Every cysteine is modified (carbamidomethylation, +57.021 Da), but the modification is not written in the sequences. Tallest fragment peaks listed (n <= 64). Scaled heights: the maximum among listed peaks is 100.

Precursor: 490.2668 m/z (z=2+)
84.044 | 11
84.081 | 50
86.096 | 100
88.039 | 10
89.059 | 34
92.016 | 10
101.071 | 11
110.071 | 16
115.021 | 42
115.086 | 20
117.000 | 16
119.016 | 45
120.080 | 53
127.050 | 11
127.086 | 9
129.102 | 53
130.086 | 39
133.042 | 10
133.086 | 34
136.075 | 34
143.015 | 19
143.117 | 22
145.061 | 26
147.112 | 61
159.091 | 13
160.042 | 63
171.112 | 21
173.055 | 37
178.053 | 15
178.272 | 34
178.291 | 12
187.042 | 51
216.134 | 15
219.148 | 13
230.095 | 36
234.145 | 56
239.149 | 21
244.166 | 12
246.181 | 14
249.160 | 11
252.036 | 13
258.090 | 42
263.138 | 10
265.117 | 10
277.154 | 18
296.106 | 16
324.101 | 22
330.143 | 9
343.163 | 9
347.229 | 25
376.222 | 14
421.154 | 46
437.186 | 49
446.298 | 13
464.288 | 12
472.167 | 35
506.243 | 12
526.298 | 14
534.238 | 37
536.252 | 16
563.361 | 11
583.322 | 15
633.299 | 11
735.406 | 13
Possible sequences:
- PCYIVISK: 99%
Modified residues: only the fixed ones; Formula: C45H74N10O12S; Calculated mass: 978.5208 Da; Mass error: -1.8 ppm; Matched intensity: 43%; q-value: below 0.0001; Neutral mass: 978.519 Da
Annotation:
84.044 | 11 [unassigned]
84.081 | 50 [Imm-K-NH3]
86.096 | 100 [Imm-L/I]
88.039 | 10 [unassigned]
89.059 | 34 [unassigned]
92.016 | 10 [unassigned]
101.071 | 11 [unassigned]
110.071 | 16 [unassigned]
115.021 | 42 [unassigned]
115.086 | 20 [unassigned]
117.000 | 16 [unassigned]
119.016 | 45 [unassigned]
120.080 | 53 [unassigned]
127.050 | 11 [unassigned]
127.086 | 9 [unassigned]
129.102 | 53 [y1-H2O+]
130.086 | 39 [y1-NH3+]
133.042 | 10 [Imm-C(cam)]
133.086 | 34 [unassigned]
136.075 | 34 [Imm-Y]
143.015 | 19 [unassigned]
143.117 | 22 [unassigned]
145.061 | 26 [unassigned]
147.112 | 61 [y1+]
159.091 | 13 [unassigned]
160.042 | 63 [unassigned]
171.112 | 21 [unassigned]
173.055 | 37 [unassigned]
178.053 | 15 [unassigned]
178.272 | 34 [unassigned]
178.291 | 12 [unassigned]
187.042 | 51 [unassigned]
216.134 | 15 [y2-H2O+]
219.148 | 13 [unassigned]
230.095 | 36 [a2+]
234.145 | 56 [y2+]
239.149 | 21 [unassigned]
244.166 | 12 [unassigned]
246.181 | 14 [unassigned]
249.160 | 11 [unassigned]
252.036 | 13 [unassigned]
258.090 | 42 [b2+]
263.138 | 10 [unassigned]
265.117 | 10 [unassigned]
277.154 | 18 [unassigned]
296.106 | 16 [unassigned]
324.101 | 22 [unassigned]
330.143 | 9 [unassigned]
343.163 | 9 [unassigned]
347.229 | 25 [y3+]
376.222 | 14 [int YIV]
421.154 | 46 [b3+]
437.186 | 49 [int CYI]
446.298 | 13 [y4+]
464.288 | 12 [unassigned]
472.167 | 35 [unassigned]
506.243 | 12 [a4+]
526.298 | 14 [unassigned]
534.238 | 37 [b4+]
536.252 | 16 [int CYIV]
563.361 | 11 [unassigned]
583.322 | 15 [unassigned]
633.299 | 11 [unassigned]
735.406 | 13 [unassigned]

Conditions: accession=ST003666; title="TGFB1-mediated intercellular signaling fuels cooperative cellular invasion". Species: Homo sapiens. The study asks how leader and follower cell subpopulations, isolated from a collectively invading cancer cell population by image-guided selection (SaGA), communicate during cooperative invasion. Conditioned media from the two subpopulations were compared by label-free proteomics to define differences in their secreted proteins. Enzymatic digestion was performed using trypsin. Data were collected with HCD fragmentation on Thermo Orbitrap Fusion Lumos Tribrid.